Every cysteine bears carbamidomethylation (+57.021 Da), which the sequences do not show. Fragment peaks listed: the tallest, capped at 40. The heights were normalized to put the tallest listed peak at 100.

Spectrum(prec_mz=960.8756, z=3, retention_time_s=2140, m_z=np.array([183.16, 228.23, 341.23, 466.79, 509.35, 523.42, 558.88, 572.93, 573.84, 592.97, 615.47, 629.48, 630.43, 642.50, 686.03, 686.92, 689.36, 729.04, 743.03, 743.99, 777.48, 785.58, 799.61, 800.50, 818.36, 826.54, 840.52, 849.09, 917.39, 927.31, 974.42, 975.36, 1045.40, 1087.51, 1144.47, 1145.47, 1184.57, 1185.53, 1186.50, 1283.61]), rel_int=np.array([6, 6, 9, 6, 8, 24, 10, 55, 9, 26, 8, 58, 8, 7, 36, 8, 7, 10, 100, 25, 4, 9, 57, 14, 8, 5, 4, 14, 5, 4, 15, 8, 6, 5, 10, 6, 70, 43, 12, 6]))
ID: GLVIDHCHLVILNIVPLGVESLVTNR 0.99
Modified residues: only the fixed ones; Molecular formula: C129H218N36O36S; Precursor error: -0.2 ppm; Bonds covered: 13 of 25; Protein match: Protein asunder (Asun, Q9VEX5); Residues: 208-233; Species: Drosophila melanogaster
What each peak is:
466.79 → b8(2+)
523.42 → b9(2+)
572.93 → b10(2+)
629.48 → b11(2+)
642.50 → y12(2+)
686.03 → b12(2+)
689.36 → y6
743.03 → b13(2+)
777.48 → b7-H2O
799.61 → b14(2+)
818.36 → y7
849.09 → b15(2+)
917.39 → y8
974.42 → y9
1045.40 → b9
1087.51 → y10
1144.47 → b10
1145.47 → b10 M+1
1184.57 → y11
1185.53 → y11 M+1
1283.61 → y12

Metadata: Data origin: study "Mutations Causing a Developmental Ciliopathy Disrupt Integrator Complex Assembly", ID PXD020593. Organisms in this study: Drosophila melanogaster and Homo sapiens. The sample: strain: S2. Digest: trypsin. The instrument in this experiment was Orbitrap Fusion. Fragment tolerance: 0.5 m/z.